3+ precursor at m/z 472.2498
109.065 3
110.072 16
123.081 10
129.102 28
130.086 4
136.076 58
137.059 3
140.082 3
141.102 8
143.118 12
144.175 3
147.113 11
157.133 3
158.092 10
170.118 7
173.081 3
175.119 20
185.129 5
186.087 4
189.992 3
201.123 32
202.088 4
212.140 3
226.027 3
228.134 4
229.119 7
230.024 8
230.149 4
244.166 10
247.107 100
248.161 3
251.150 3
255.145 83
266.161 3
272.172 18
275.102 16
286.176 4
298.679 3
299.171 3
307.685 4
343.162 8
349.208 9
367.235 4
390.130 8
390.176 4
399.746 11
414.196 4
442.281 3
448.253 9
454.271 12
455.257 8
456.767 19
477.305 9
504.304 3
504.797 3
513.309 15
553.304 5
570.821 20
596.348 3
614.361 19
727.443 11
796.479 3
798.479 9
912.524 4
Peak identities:
y1	147.11
y2	248.16
y3	349.21
y4	477.31
y5	614.36
y5 2+	307.69
y6	727.44
y7	798.48
y7 2+	399.75
y8	912.52
y8 2+	456.77
y9 2+	513.31
y10 2+	570.82
b2	275.10
b3	390.13
y1-H2O	129.10
y1-NH3	130.09
y2-H2O	230.15
y5-H2O	596.35
y5-H2O 2+	298.68
y5-NH3 2+	299.17
y8-NH3 2+	448.25
y9-H2O 2+	504.30
y9-NH3 2+	504.80
a2	247.11
int AL-CO	157.13
int NA-CO	158.09
int AL	185.13
int NA	186.09
int DL-CO	201.12
int LN	228.13
int DL	229.12
int LH	251.15
int HK	266.16
int DLN	343.16
int DLNA	414.20
imm(H)	110.07
imm(Y)	136.08
Interpretation: [Gln->pyro-Glu]-QYDLNALHKTTK
Est. probability: 0.99
Formula: C63H99N17O20
Precursor error: +1.7 ppm
Cleavages seen: 10 of 11
Source protein: Semenogelin-1 (SEMG1, P04279)
Position in protein: 84-95
Protein's organism: Homo sapiens
Precursor neutral mass: 1413.728 Da
Stretches of unproven order: Q1-Y2

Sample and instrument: The sample derives from Homo sapiens. Sample details: material: ejaculated spermatozoa. Fragmentation mode: HCD.